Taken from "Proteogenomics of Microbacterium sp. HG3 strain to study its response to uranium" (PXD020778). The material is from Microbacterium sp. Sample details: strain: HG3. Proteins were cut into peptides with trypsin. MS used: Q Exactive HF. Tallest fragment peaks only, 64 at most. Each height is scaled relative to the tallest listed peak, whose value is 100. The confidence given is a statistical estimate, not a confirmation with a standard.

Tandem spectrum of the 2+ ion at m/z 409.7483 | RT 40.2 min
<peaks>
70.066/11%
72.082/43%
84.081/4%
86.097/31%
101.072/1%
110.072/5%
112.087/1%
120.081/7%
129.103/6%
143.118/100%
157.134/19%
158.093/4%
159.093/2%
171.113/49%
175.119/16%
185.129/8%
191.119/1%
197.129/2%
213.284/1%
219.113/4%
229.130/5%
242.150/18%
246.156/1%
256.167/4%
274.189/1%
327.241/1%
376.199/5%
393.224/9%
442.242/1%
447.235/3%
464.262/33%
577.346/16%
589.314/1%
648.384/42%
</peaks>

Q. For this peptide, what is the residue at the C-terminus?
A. R = arginine.

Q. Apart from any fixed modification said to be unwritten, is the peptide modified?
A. Modifications to report: none.

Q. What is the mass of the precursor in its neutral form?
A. Using (m/z − 1.00728) × 2, the mass is 817.482 Da.

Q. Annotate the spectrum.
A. y1 +R at 175.119 | y2 +A at 246.156 | y3 +F at 393.224 | y4 +A at 464.262 | y5 +I at 577.346 | y6 +A at 648.384 | b2 +AV at 171.113 | b3 +A at 242.150 | y1-NH3 at 158.093 | y2-NH3 at 229.130 | y3-NH3 at 376.199 | y4-NH3 at 447.235 | a2 at 143.118 | internal AI-CO at 157.134 | internal AI at 185.129 | internal AF-CO at 191.119 | internal AF at 219.113 | internal AIA at 256.167 | immonium V at 72.082 | immonium L/I at 86.097 | immonium R-NH3 at 112.087 | immonium F at 120.081

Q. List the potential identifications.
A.
1. AVAIAFAR [confident]

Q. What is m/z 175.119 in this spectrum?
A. The peak at m/z 175.119 comes from y1, that is, the last residue (R), charge 1+.

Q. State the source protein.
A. NAD(P)-dependent dehydrogenase (DC432_13480, A0A2T7W5A8, Microbacterium testaceum), residues 70 to 77 (not unique: other genes encoding it, 5).

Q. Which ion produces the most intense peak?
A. m/z 143.118 is assigned as a2, that is, the first 2 residues (AV), charge 1+, minus CO.